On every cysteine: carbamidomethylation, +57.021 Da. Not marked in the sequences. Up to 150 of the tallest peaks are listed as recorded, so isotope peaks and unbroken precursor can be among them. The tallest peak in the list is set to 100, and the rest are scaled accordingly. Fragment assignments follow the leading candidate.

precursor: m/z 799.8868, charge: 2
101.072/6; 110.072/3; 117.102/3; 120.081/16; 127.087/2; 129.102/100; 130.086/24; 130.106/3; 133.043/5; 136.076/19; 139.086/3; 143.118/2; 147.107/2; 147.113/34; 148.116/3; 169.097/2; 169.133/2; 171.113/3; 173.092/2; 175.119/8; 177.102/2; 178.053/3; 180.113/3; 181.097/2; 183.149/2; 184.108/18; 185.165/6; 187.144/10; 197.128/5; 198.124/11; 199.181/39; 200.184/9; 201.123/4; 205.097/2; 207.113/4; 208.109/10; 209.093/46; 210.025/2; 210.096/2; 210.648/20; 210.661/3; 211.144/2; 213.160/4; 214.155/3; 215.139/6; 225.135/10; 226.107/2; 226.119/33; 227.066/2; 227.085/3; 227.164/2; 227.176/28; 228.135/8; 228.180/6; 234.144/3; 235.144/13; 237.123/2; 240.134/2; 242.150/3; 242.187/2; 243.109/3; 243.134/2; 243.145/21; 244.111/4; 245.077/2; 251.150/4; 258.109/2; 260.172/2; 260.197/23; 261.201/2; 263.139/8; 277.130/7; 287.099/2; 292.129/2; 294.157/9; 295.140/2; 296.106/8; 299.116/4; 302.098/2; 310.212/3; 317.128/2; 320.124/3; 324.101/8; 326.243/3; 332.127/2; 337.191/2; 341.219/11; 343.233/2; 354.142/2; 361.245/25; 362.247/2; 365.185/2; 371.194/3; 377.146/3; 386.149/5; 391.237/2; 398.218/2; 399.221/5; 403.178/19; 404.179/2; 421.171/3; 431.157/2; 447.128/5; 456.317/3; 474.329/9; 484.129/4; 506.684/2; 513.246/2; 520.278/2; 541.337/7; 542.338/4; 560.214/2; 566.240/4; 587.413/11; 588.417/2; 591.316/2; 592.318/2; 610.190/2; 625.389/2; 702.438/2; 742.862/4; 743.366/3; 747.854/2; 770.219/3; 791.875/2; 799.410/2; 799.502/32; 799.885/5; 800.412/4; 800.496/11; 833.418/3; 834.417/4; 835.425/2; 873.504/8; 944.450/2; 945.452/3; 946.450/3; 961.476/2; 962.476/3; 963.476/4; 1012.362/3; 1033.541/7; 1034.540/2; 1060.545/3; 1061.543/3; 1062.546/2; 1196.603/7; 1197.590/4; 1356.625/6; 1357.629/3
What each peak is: y(1)-H2O at 129.102, y(1)-NH3 at 130.086, y(1)-H2O iso1 at 130.106, imm. C(cam) at 133.043, imm. Y at 136.076, y(1) at 147.113, y(1) iso1 at 148.116, b(2)-H2O at 225.135, b(2)-NH3 at 226.119, y(2)-H2O at 242.187, b(2) at 243.145, y(2) at 260.197, y(2) iso1 at 261.201, int(GND) at 287.099, y(3)-H2O at 343.233, y(3) at 361.245, y(3) iso1 at 362.247, b(3)-NH3 at 386.149, b(3) at 403.178, b(3) iso1 at 404.179, int(CGND) at 447.128, y(4)-H2O at 456.317, y(4) at 474.329, int(CYC) at 484.129, b(8)^2+ at 506.684, b(4) at 566.240, y(5) at 587.413, y(5) iso1 at 588.417, y(6) at 702.438, y(12)^2+ at 742.862, y(12)^2+ iso1 at 743.366, p^2+ at 799.885, y(8) at 873.504, b(8) at 1012.362, y(9) at 1033.541, y(9) iso1 at 1034.540, y(10) at 1196.603, y(11) at 1356.625, y(11) iso1 at 1357.629
Proposed peptide: NKCYCGNDLLTLK
Confidence in the match: firm, 99%
PTMs: only the fixed ones | Molecular formula: C67H111N19O22S2 | Share of listed intensity explained: 42% | Cleavages seen: 11 of 12 | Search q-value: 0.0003 | Observed mass: 1597.759 Da | Order not shown by the fragments: G6-N7

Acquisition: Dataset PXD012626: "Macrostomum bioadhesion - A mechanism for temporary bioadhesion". Sample from Macrostomum lignano. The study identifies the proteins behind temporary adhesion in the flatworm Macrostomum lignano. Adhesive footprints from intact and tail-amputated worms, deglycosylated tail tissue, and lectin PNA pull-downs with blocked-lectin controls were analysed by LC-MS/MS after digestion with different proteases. Recorded for this sample: strain: DV1. Proteolytic enzyme: trypsin. Instrument: Q Exactive (fragmentation by HCD).